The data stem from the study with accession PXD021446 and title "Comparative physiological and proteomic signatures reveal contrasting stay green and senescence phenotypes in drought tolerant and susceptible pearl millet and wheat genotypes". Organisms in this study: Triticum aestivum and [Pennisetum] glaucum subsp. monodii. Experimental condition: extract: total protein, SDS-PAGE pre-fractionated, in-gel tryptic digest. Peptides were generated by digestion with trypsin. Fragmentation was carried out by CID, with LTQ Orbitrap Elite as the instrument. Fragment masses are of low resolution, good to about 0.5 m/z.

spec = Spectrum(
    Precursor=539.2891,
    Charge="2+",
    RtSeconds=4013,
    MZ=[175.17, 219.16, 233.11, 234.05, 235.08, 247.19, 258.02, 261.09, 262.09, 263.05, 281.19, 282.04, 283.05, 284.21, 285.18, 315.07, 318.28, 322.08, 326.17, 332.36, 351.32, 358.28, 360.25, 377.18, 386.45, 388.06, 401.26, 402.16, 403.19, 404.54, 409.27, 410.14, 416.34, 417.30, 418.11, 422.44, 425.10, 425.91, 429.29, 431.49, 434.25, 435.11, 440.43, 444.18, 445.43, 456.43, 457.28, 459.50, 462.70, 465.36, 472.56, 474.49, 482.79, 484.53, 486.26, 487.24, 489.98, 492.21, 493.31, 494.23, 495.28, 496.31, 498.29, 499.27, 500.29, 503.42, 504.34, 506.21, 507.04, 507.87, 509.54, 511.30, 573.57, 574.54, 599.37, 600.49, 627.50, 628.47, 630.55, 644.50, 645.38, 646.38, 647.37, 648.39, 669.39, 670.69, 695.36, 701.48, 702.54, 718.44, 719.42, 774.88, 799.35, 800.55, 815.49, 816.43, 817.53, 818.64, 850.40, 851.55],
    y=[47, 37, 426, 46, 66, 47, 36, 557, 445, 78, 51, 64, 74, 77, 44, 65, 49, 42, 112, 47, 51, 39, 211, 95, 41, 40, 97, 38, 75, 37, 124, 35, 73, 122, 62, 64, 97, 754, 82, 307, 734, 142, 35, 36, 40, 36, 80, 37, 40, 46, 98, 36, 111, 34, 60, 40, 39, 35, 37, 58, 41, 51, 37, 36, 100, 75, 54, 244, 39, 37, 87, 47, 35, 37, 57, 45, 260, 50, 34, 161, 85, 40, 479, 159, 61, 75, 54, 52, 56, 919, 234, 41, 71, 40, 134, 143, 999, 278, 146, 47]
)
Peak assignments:
| m/z | ion |
|---|---|
| 175.17 | y1 |
| 377.18 | y3 |
| 434.25 | y4 |
| 647.37 | y6 |
| 718.44 | y7 |
| 817.53 | y8 |
| 409.27 | y8²⁺ |
| 482.79 | y9²⁺ |
| 261.09 | b2 |
| 360.25 | b3 |
| 431.49 | b4 |
| 644.50 | b6 |
| 816.43 | b8 |
| 417.30 | y4-NH3 |
| 627.50 | b6-NH3 |
| 233.11 | a2 |
| 332.36 | a3 |
| 435.11 | y4 M+1 |
| 628.47 | b6-NH3 M+1 |
| 645.38 | b6 M+1 |
| 648.39 | y6 M+1 |
| 719.42 | y7 M+1 |
| 818.64 | y8 M+1 |
Call: LFVANVGDSR
Chance of being right: 99%
Not ruled out: none in contention
Calculated mass: 1076.5615 Da
Bond coverage: 8 of 9
Precursor neutral mass: 1076.564 Da
Order not shown by the fragments: N5-V6